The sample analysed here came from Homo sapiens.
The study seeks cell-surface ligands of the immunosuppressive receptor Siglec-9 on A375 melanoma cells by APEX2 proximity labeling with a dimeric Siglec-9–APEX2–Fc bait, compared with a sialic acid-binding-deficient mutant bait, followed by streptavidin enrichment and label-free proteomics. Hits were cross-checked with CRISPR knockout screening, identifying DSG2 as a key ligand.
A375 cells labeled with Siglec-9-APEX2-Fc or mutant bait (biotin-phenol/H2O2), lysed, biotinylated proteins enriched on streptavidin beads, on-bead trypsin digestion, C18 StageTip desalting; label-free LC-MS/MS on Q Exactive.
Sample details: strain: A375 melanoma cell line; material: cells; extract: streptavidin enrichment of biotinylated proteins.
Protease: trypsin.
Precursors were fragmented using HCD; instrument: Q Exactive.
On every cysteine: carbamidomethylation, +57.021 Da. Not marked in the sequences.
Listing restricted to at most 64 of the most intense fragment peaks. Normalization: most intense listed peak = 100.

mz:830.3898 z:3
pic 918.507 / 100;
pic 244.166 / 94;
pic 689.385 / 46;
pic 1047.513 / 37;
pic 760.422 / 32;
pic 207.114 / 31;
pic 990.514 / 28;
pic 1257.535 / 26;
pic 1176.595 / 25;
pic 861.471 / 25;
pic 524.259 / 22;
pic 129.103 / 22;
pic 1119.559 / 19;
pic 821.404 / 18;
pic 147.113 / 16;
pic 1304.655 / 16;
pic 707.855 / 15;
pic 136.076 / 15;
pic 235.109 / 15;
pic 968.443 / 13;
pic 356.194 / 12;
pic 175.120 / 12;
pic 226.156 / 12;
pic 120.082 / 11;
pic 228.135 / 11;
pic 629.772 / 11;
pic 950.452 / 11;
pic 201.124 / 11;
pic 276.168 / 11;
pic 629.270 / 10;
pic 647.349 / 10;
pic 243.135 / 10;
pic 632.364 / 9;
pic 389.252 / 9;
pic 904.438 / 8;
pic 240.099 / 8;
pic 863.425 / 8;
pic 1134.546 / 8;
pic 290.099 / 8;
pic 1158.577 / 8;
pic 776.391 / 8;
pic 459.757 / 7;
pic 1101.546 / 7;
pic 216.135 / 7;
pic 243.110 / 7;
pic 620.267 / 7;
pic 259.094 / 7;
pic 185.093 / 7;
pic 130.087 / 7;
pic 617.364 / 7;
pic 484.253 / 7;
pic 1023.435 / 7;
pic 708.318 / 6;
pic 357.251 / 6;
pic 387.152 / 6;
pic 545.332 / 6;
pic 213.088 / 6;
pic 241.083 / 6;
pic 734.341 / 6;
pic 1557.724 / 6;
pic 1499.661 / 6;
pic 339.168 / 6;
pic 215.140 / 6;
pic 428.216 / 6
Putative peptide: SFSKEELM[Oxidation]SSDLEETAGSTSIPK
P(correct): 90%
Modifications: oxidation on M8
Explained intensity: 56%
Cleavages seen: 15 of 22
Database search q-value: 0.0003
Taxon: Homo sapiens
Measured neutral mass: 2488.148 Da
Stretches of unproven order: S1-F2, S3-E6, S9-D11, T19-S20
Identified fragments:
pic 918.507 / 100 <?>;
pic 244.166 / 94 <y2>;
pic 689.385 / 46 <y7>;
pic 1047.513 / 37 <?>;
pic 760.422 / 32 <y8>;
pic 207.114 / 31 <a2>;
pic 990.514 / 28 <y10>;
pic 1257.535 / 26 <b11>;
pic 1176.595 / 25 <?>;
pic 861.471 / 25 <y9>;
pic 524.259 / 22 <?>;
pic 129.103 / 22 <y1-H2O>;
pic 1119.559 / 19 <y11>;
pic 821.404 / 18 <b7>;
pic 147.113 / 16 <y1>;
pic 1304.655 / 16 <?>;
pic 707.855 / 15 <?>;
pic 136.076 / 15 <?>;
pic 235.109 / 15 <b2>;
pic 968.443 / 13 <b8>;
pic 356.194 / 12 <?>;
pic 175.120 / 12 <?>;
pic 226.156 / 12 <y2-H2O>;
pic 120.082 / 11 <imm(F)>;
pic 228.135 / 11 <?>;
pic 629.772 / 11 <b11²⁺+i>;
pic 950.452 / 11 <?>;
pic 201.124 / 11 <int SI>;
pic 276.168 / 11 <?>;
pic 629.270 / 10 <b11²⁺>;
pic 647.349 / 10 <?>;
pic 243.135 / 10 <int EL>;
pic 632.364 / 9 <y6>;
pic 389.252 / 9 <?>;
pic 904.438 / 8 <b8-CH4SO>;
pic 240.099 / 8 <?>;
pic 863.425 / 8 <?>;
pic 1134.546 / 8 <?>;
pic 290.099 / 8 <int SSD>;
pic 1158.577 / 8 <?>;
pic 776.391 / 8 <?>;
pic 459.757 / 7 <?>;
pic 1101.546 / 7 <y11-H2O>;
pic 216.135 / 7 <int SK>;
pic 243.110 / 7 <?>;
pic 620.267 / 7 <b11-H2O²⁺>;
pic 259.094 / 7 <int EE>;
pic 185.093 / 7 <?>;
pic 130.087 / 7 <y1-NH3>;
pic 617.364 / 7 <?>;
pic 484.253 / 7 <?>;
pic 1023.435 / 7 <?>;
pic 708.318 / 6 <b6>;
pic 357.251 / 6 <y3>;
pic 387.152 / 6 <?>;
pic 545.332 / 6 <y5>;
pic 213.088 / 6 <?>;
pic 241.083 / 6 <int EE-H2O>;
pic 734.341 / 6 <?>;
pic 1557.724 / 6 <?>;
pic 1499.661 / 6 <b13>;
pic 339.168 / 6 <?>;
pic 215.140 / 6 <int EL-CO>;
pic 428.216 / 6 <?>